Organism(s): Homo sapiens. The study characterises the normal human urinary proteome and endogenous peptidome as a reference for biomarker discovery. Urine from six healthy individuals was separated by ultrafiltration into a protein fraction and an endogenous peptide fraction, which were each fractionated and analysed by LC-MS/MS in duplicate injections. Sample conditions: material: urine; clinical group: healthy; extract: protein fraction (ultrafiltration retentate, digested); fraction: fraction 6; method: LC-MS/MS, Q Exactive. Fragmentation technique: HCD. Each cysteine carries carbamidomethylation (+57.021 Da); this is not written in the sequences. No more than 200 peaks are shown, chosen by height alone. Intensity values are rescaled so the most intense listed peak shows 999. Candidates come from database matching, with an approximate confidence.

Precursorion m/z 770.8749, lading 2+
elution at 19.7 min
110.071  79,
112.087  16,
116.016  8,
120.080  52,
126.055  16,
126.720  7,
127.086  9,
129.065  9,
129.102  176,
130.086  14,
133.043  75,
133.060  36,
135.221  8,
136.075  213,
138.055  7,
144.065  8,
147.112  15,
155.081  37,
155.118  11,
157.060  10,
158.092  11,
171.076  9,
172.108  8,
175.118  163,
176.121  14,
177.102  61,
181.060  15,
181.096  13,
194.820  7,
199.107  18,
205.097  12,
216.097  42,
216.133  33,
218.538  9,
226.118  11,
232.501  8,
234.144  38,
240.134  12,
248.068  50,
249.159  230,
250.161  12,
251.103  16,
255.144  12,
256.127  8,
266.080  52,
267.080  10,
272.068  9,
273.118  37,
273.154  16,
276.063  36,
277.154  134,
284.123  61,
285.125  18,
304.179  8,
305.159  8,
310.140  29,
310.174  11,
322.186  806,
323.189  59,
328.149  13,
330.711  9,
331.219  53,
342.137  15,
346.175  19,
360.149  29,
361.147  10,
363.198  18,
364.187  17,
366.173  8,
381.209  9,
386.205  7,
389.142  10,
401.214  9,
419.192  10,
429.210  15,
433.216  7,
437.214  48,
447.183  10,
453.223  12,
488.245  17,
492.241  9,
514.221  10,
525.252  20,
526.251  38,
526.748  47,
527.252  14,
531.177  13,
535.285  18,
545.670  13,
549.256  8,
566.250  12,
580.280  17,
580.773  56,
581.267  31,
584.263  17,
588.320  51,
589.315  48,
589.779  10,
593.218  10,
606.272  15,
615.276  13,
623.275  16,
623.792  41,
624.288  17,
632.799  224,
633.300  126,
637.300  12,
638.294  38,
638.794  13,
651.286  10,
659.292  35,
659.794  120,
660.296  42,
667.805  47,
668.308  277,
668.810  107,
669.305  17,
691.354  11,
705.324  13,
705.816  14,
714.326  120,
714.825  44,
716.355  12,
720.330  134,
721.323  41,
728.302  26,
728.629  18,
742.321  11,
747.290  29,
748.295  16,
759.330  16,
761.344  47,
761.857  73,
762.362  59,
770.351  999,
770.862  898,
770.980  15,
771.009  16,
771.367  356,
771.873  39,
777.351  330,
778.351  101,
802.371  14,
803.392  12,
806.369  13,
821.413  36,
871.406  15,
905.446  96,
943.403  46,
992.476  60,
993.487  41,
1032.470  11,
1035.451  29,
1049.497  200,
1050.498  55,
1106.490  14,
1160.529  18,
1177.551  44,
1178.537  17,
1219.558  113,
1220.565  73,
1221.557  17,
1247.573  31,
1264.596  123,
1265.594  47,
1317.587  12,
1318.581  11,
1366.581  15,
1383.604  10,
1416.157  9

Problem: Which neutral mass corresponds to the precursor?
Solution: 1539.735 Da = 2 × (m/z − 1.00728).

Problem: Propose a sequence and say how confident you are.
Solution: LYSQGSKGPGEDFR
Confidence: very strong, 99%

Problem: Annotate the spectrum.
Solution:
ion	m/z
imm. R-17	112.087
imm. F	120.080
int(GP-28)	127.086
imm. Y	136.075
int(GP)	155.081
y1-17	158.092
y1	175.118
y1 isotope	176.121
int(SQ)	216.097
int(SK)	216.133
a2	249.159
a2 isotope	250.161
int(YS)	251.103
int(GSK-18)	255.144
int(SQG)	273.118
int(GSK)	273.154
b2	277.154
int(PGE)	284.123
int(PGE) isotope	285.125
y2-17	305.159
y2	322.186
y2 isotope	323.189
b3-18	346.175
int(SQGS)	360.149
b3	364.187
int(QGSK)	401.214
y3	437.214
y8(2+)	453.223
b10(2+)	488.245
b4	492.241
y10(2+)	525.252
y4	566.250
y11-18(2+)	580.280
y11-17(2+)	580.773
y5	623.275
y12-18(2+)	623.792
y12(2+)	632.799
y12(2+) isotope	633.300
y13-18(2+)	705.324
y13-17(2+)	705.816
y13(2+)	714.326
y13(2+) isotope	714.825
y6	720.330
y7	777.351
y7 isotope	778.351
b8	821.413
y8	905.446
y9	992.476
y9 isotope	993.487
y10-17	1032.470
y10	1049.497
y10 isotope	1050.498
y11-17	1160.529
y11	1177.551
b12	1219.558
b12 isotope	1220.565
y12-17	1247.573
y12	1264.596
y12 isotope	1265.594

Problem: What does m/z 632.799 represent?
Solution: That peak, m/z 632.799, is y12(2+): the last 12 residues (SQGSKGPGEDFR), charge 2+.

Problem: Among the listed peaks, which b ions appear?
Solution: b2, b3, b4, b8, b10 and b12.

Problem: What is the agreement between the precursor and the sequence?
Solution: The m/z calculates to 770.8732, so the error is +2.3 ppm.